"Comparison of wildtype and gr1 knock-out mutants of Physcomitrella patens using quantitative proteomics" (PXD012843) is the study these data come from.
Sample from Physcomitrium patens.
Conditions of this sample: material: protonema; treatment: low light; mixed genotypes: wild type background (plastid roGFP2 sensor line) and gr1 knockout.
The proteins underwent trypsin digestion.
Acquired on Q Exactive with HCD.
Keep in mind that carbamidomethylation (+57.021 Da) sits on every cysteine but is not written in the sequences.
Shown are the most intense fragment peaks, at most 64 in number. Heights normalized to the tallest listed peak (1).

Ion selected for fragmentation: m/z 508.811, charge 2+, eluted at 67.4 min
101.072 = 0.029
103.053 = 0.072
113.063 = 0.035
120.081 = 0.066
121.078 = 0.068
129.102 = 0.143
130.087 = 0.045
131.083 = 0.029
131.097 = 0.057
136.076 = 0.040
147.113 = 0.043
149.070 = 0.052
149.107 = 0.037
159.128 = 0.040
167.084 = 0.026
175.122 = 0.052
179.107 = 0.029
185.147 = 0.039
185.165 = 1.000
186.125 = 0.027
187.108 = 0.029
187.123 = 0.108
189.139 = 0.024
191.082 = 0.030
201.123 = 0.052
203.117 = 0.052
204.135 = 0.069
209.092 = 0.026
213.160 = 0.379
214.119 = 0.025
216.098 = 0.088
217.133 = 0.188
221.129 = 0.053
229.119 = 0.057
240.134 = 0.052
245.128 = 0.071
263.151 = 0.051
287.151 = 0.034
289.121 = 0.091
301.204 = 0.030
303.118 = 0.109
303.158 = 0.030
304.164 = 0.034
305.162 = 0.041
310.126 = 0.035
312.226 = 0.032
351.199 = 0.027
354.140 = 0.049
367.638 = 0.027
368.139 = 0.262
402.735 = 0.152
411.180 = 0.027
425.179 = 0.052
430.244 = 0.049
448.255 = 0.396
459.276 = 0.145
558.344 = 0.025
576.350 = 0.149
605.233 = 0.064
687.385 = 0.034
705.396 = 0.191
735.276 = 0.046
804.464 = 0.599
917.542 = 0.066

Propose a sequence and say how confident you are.
VIVEKPFGK
Est. probability: 0.99

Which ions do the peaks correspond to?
{"immonium F": 120.081, "y1-H2O": 129.102, "y1-NH3": 130.087, "y1": 147.113, "a2": 185.165, "y2-H2O": 186.125, "y2-NH3": 187.108, "internal-VE-CO": 201.123, "y2": 204.135, "b2": 213.160, "internal-PF-CO": 217.133, "internal-VE": 229.119, "internal-PF": 245.128, "b3": 312.226, "y3": 351.199, "y7 2+": 402.735, "y4-H2O": 430.244, "y4": 448.255, "y8 2+": 459.276, "y5": 576.350, "y6-H2O": 687.385, "y6": 705.396, "y7": 804.464, "y8": 917.542}

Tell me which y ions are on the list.
y1, y2, y3, y4, y5, y6, y7 and y8.

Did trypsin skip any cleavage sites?
No missed sites.

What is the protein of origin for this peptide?
Glucose-6-phosphate 1-dehydrogenase (LOC112273381, A9TA54), residues 189 to 197; number of other genes with the same peptide: 2.

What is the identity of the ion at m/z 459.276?
m/z 459.276, ion y8 2+, the last 8 residues (IVEKPFGK), charge 2+.